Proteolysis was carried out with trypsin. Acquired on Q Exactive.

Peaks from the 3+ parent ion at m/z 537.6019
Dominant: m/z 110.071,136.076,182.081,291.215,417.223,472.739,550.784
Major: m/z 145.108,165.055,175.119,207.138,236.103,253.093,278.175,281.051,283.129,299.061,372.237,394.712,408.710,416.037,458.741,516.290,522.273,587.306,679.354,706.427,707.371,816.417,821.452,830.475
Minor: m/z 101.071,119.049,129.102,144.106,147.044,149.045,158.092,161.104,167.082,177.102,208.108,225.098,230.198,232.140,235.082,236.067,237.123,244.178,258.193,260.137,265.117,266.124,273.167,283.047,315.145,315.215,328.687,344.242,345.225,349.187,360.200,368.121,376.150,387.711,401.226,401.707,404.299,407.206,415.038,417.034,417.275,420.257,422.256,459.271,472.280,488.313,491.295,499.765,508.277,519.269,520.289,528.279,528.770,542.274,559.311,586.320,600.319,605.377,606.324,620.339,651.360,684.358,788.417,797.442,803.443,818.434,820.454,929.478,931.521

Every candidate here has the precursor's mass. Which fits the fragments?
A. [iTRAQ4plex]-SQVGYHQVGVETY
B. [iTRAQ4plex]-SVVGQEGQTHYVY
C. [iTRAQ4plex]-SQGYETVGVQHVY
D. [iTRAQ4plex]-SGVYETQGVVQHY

Best fit: A
b and y ions matched: 13 for A, 3 for B, 4 for C and 2 for D.

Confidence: confident, 99%
Interpreted peaks:
  472.739 b7^2
  550.784 b9^2
  136.076 immonium Y
  182.081 y1
  110.071 immonium H
  679.354 b5
  408.710 b6^2
  145.108 cleaved tag
  522.273 b8^2
  283.129 y2
  816.417 b6
  516.290 b4
  651.360 a5
  788.417 a6
  459.271 b3
  360.200 b2
  265.117 y2-H2O
  101.071 immonium Q
  542.274 b9-NH3^2
  600.319 b10^2
  232.140 b1